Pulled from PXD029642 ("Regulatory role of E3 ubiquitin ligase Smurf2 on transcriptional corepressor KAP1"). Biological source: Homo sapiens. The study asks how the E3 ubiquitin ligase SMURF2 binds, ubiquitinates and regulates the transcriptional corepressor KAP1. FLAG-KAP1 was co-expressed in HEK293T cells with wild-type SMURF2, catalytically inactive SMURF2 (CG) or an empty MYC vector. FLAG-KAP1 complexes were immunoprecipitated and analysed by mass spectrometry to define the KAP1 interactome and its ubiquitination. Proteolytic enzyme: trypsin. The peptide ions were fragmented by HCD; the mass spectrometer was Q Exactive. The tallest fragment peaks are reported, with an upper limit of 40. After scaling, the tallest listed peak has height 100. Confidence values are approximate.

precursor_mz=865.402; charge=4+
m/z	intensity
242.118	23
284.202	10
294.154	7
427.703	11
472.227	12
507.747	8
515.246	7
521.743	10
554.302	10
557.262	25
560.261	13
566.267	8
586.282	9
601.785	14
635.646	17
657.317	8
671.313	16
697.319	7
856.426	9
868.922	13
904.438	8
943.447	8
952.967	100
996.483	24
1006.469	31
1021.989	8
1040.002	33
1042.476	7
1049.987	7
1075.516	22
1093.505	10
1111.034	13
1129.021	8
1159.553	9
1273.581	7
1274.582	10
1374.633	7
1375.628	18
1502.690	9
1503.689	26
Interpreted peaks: 1159.553: y9, 1006.469: y19++, 671.313: y19+++, 1049.987: y20++ +S, 1093.505: y21++ +S, 1129.021: y22++ +A, 515.246: b6, 586.282: b7 +A, 657.317: b8 +A, 1273.581: b16, 242.118: b3-H2O, 1042.476: b13-H2O, 1274.582: b16 isotope
Putative peptide: STAPSAAASASASAAASSPAGGGAEALELLEH[Oxidation]C[Carbamidomethyl]GVC[Carbamidomethyl]R
Reliability: very weak, 30%
Runners-up: none of these (moderate, 70%)
Measured neutral mass: 3457.579 Da